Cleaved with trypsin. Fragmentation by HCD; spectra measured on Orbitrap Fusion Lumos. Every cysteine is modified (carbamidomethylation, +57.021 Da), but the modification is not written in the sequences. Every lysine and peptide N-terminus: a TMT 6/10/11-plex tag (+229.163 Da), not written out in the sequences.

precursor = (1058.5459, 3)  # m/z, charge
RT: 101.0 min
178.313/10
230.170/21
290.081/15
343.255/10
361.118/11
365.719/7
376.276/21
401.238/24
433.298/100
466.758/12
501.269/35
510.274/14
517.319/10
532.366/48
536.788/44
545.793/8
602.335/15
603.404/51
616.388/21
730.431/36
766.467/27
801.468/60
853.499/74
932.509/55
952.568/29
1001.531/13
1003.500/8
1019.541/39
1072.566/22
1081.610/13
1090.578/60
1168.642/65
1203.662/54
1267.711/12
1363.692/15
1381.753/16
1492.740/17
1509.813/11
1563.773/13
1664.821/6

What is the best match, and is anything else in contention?
  ISSVNAMSALCEATGANVSEVSYAVGK 0.99

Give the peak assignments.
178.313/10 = none
230.170/21 = tag ion
290.081/15 = internal CE
343.255/10 = b1
361.118/11 = internal CEA
365.719/7 = none
376.276/21 = y1
401.238/24 = none
433.298/100 = y2
466.758/12 = none
501.269/35 = none
510.274/14 = none
517.319/10 = b3
532.366/48 = y3
536.788/44 = none
545.793/8 = none
602.335/15 = none
603.404/51 = y4
616.388/21 = b4
730.431/36 = b5
766.467/27 = y5
801.468/60 = b6
853.499/74 = y6
932.509/55 = b7
952.568/29 = y7
1001.531/13 = b8-18
1003.500/8 = none
1019.541/39 = b8
1072.566/22 = b9-18
1081.610/13 = y8
1090.578/60 = b9
1168.642/65 = y9
1203.662/54 = b10
1267.711/12 = y10
1363.692/15 = b11
1381.753/16 = y11
1492.740/17 = b12
1509.813/11 = y13
1563.773/13 = b13
1664.821/6 = b14

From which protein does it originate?
UDP-glucose 6-dehydrogenase 3 (UGD3, Q9LF33), residues 227 to 253.